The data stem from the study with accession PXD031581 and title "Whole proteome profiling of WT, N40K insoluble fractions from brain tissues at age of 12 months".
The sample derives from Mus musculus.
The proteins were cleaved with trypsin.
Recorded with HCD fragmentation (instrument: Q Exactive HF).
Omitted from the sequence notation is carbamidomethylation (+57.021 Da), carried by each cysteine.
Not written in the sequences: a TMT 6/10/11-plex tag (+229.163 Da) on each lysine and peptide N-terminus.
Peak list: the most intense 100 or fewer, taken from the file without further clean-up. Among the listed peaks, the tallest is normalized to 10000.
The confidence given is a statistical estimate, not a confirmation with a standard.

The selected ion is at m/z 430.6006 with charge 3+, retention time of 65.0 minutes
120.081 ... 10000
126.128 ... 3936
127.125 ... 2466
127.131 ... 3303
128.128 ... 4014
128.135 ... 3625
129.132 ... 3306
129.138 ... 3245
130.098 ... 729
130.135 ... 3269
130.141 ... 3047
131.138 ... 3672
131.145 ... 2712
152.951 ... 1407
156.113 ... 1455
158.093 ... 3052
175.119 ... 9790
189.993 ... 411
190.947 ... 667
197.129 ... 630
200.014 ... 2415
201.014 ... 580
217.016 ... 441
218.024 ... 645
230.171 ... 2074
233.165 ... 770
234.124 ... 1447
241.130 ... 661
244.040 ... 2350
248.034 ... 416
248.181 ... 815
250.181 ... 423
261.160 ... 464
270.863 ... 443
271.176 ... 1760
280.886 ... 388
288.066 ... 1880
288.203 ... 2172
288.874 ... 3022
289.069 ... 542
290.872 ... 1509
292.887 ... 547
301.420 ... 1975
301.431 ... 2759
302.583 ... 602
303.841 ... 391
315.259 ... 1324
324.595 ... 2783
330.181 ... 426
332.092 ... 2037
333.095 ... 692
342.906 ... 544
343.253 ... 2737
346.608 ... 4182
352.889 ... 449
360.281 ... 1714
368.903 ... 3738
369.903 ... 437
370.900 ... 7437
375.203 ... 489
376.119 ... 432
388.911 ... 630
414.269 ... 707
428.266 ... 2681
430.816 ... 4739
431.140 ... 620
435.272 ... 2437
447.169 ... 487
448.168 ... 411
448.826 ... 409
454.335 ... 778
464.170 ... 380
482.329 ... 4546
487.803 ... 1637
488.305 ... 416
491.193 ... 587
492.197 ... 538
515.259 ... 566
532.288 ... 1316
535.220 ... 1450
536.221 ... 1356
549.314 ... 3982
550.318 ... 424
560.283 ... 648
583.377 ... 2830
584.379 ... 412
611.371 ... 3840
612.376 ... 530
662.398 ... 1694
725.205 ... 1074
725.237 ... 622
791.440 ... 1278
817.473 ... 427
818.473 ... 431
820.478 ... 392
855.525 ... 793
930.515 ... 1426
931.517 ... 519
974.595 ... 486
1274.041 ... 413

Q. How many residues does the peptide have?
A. Residue count: 8.

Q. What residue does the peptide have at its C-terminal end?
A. Arginine, symbol R.

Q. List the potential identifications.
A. LRELNFLR (99%)

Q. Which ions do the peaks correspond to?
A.
- immonium F, 120.081
- reporter, 126.128
- reporter, 127.125
- reporter, 127.131
- reporter, 128.128
- reporter, 128.135
- reporter, 129.132
- reporter, 129.138
- reporter, 130.135
- reporter, 130.141
- reporter, 131.138
- reporter, 131.145
- y1-NH3, 158.093
- y1, 175.119
- whole tag, 230.171
- FL-CO internal, 233.165
- b2++, 250.181
- FL internal, 261.160
- y2-NH3, 271.176
- y2, 288.203
- a1, 315.259
- b1, 343.253
- LNF internal, 375.203
- b5++, 428.266
- y3, 435.272
- b2-NH3, 482.329
- y4-NH3, 532.288
- y4, 549.314
- y4 13C, 550.318
- b3-NH3, 611.371
- b3-NH3 13C, 612.376
- y5, 662.398
- y6, 791.440
- b5, 855.525
- y7-NH3, 930.515
- y7-NH3 13C, 931.517